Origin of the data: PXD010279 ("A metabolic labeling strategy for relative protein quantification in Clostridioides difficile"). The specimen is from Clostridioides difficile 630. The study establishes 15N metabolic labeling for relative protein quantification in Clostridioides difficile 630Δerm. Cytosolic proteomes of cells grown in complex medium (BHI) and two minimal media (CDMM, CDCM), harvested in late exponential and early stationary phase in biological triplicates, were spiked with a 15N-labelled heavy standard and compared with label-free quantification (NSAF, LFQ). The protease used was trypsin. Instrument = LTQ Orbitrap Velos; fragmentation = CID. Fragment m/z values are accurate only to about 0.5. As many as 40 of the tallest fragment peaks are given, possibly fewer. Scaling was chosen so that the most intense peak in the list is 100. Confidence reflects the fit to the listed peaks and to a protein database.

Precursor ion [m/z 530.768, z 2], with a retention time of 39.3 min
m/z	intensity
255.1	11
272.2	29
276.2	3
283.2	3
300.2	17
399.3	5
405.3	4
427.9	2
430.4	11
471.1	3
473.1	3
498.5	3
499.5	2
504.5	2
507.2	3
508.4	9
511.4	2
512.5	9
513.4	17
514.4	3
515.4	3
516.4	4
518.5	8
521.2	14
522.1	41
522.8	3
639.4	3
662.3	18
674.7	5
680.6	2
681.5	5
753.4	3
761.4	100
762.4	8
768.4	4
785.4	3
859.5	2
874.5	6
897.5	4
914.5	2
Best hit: WIVEQEEK (prob. 0.99)
Elemental formula: C48H73N11O16; Calculated monoisotopic mass: 1059.5237 Da; Bond coverage: 6 of 7; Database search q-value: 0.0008
What each peak is:
a2	272.2
y2	276.2
b2	300.2
b3	399.3
y3	405.3
y4-NH3	516.4
prec-H2O^2	522.1
b5-NH3	639.4
y5	662.3
y6	761.4
y6 M+1	762.4
b6-NH3	768.4
b6	785.4
y7	874.5
b7-NH3	897.5
b7	914.5